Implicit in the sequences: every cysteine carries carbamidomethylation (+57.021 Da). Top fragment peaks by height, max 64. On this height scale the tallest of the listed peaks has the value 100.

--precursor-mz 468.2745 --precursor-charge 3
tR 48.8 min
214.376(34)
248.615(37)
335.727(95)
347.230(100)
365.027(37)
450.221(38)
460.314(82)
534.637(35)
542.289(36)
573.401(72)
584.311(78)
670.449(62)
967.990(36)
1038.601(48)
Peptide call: GLGHPPSSPLLK[Lactyl]K (very low, 30%); else GLGHPPSSPLLKK[Lactyl] (very low, 5%)
Precursor neutral mass: 1401.802 Da
Fragment annotation (best match):
- y2, 347.23
- y5 2+, 335.73
- y3, 460.31
- y4, 573.40
- y5, 670.45
- y9, 1038.60

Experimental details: The sample derives from Homo sapiens. Sample conditions: strain: HepG2; material: cells; health: hepatoblastoma; genotype: wild type; extract: lysine lactylation peptide enrichment (pan anti-Kla). Proteolysis: trypsin. Which instrument and fragmentation? Q Exactive HF and HCD.